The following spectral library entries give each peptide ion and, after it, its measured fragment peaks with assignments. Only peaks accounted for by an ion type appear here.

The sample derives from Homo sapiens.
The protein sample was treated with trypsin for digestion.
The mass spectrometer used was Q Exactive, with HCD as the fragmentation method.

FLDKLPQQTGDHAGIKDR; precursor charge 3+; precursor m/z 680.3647
110.072	64 = H immonium,
120.082	371 = F immonium,
175.119	316 = y1+,
198.124	58 = internal PQ-CO,
226.119	344 = internal PQ,
233.165	419 = a2+,
244.130	317 = b4-NH3++,
261.160	153 = b2+,
290.146	88 = y2+,
339.205	75 = internal LPQ,
357.214	127 = internal LDK,
376.188	185 = b3+,
398.725	264 = y7++,
418.240	65 = y3+,
455.225	49 = internal PQQT,
456.233	80 = y8++,
470.294	51 = internal LDKL,
504.283	112 = b4+,
526.270	53 = y10-H2O++,
588.350	188 = y5+,
590.792	84 = y11-NH3++,
599.349	158 = b5-H2O+,
617.368	333 = b5+,
627.272	104 = internal PQQTGD,
654.819	88 = y12-NH3++,
659.381	183 = y6+,
674.350	136 = precursor-H2O+++,
690.838	55 = b12++,
702.855	266 = y13-H2O++,
711.859	999 = y13++,
717.350	84 = b13-H2O++,
759.900	75 = y14-NH3++,
768.395	154 = y14++,
796.442	305 = y7+,
832.447	77 = y15++,
880.972	52 = y16-H2O++,
889.972	197 = y16++,
968.484	85 = y9+,
1069.526	172 = y10+,
1128.594	50 = b10+,
1197.589	52 = y11+
How sure: confident

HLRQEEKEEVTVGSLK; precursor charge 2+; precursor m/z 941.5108
347.229	141 = y3+,
386.237	126 = y4-H2O+,
404.249	612 = y4+,
604.368	298 = y6+,
664.356	200 = b5+,
703.445	167 = y7+,
739.885	304 = b12++,
768.404	183 = b13++,
802.905	155 = b14-H2O++,
811.916	431 = b14++,
832.471	164 = y8+,
859.455	205 = b15-H2O++,
859.936	163 = b15-NH3++,
868.448	574 = b15++,
932.504	687 = precursor-H2O++,
932.999	999 = precursor-NH3++,
1179.575	267 = b9+,
1278.661	252 = b10+,
1478.763	355 = b12+
How sure: confident

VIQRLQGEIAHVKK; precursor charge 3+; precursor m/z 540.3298
110.072	399 = H immonium,
129.103	605 = y1-H2O+,
130.087	288 = y1-NH3+,
147.113	524 = y1+,
185.165	999 = a2+,
213.159	154 = b2+,
275.207	253 = y2+,
374.277	129 = y3+,
507.308	112 = y13+++,
582.378	107 = y5+,
639.878	128 = y11++,
694.914	183 = y12-H2O++,
695.407	271 = y12-NH3++,
703.916	990 = y12++,
760.461	487 = y13++,
881.505	140 = y8+,
924.515	115 = b8+,
1108.644	107 = b10+
How sure: confident